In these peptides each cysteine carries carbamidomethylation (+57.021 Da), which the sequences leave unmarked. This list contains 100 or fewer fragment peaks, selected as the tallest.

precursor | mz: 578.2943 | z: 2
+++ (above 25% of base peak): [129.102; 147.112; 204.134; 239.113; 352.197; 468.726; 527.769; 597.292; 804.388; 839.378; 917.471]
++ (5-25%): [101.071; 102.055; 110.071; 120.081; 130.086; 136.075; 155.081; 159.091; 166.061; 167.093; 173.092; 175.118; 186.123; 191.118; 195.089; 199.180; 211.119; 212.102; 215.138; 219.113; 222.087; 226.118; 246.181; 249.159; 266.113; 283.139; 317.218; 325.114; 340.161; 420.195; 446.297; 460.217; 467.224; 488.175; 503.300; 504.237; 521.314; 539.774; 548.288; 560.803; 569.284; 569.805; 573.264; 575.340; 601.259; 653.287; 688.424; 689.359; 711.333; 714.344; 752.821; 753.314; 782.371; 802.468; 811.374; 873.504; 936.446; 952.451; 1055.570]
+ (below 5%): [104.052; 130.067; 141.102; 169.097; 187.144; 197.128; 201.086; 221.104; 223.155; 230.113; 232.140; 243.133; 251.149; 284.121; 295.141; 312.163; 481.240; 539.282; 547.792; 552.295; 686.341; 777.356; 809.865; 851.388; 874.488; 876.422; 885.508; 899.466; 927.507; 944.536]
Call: THIN[+0.9840]GEWIGK
Match confidence: 99%
Modified residues: deamidation on N4 | Molecular formula: C52H78N14O16 | Matched intensity: 41% | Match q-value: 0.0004 | Taxon: Bacteroides intestinalis | Measured neutral mass: 1154.574 Da | Residues the ladder does not order: G5-E6
Fragment ions: 147.112 -> y1, 204.134 -> y2, 317.218 -> y3, 503.300 -> y4, 689.359 -> y6, 804.388 -> y7, 917.471 -> y8, 527.769 -> y9++, 239.113 -> b2, 352.197 -> b3, 467.224 -> b4, 653.287 -> b6, 952.451 -> b8, 129.102 -> y1-H2O, 130.086 -> y1-NH3, 186.123 -> y2-H2O, 899.466 -> y8-H2O, 221.104 -> b2-H2O, 211.119 -> a2, 569.284 -> precursor-H2O++, 488.175 -> int(N[+0.9840]GEW), 102.055 -> immonium E, 110.071 -> immonium H, 159.091 -> immonium W

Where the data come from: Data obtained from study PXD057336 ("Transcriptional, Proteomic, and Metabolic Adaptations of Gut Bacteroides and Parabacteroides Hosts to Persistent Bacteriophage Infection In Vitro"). The peptides come from proteins digested with trypsin. Which instrument and fragmentation? Orbitrap Exploris 480 and HCD.